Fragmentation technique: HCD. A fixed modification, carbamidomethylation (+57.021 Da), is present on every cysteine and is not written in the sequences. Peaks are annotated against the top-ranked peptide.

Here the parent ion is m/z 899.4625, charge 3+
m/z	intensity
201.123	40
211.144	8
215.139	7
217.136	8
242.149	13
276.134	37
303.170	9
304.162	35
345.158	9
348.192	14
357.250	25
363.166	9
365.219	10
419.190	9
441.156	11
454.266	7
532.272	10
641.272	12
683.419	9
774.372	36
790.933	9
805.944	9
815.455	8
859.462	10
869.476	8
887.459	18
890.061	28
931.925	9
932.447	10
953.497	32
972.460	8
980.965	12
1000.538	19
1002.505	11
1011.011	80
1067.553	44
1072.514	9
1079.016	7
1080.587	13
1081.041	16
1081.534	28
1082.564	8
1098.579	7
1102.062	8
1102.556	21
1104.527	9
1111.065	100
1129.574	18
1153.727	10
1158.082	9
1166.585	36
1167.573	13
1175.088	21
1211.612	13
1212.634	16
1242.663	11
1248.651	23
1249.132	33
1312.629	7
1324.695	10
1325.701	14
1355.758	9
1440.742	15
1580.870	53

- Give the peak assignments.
  304.162 = y2 +ER | 419.190 = y3 +D | 532.272 = y4 +L | 774.372 = y6 +NQ | 887.459 = y7 +L | 1000.538 = y8 +L | 1129.574 = y9 +E | 1242.663 = y10 +L | 1355.758 = y11 +L | 1580.870 = y13 +PQ | 790.933 = y13^2 | 859.462 = y14^2 +H | 953.497 = y16^2 +GM | 1011.011 = y17^2 +N[Deamidated] | 1067.553 = y18^2 +I | 1111.065 = y19^2 +S | 1175.088 = y20^2 +Q | 1248.651 = y21^2 +F | 201.123 = b2 +SL | 348.192 = b3 +F | 1002.505 = y17-NH3^2 | 1102.062 = y19-H2O^2 | 1102.556 = y19-NH3^2 | 1166.585 = y20-NH3^2 | 242.149 = internal QL | 276.134 = internal FQ | 345.158 = internal FQS-H2O | 363.166 = internal FQS | 441.156 = internal N[Deamidated]GMH

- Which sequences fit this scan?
  * SLFQSIN[Deamidated]GMHPQLLELLNQLDER - 99%

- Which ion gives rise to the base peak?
  The annotation at m/z 1111.065 is y19^2, which stands for the last 19 residues (SINGMHPQLLELLNQLDER), charge 2+.

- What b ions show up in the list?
  b2 and b3.

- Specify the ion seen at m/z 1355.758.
  m/z 1355.758 is due to y11, that is, the last 11 residues (LLELLNQLDER), charge 1+.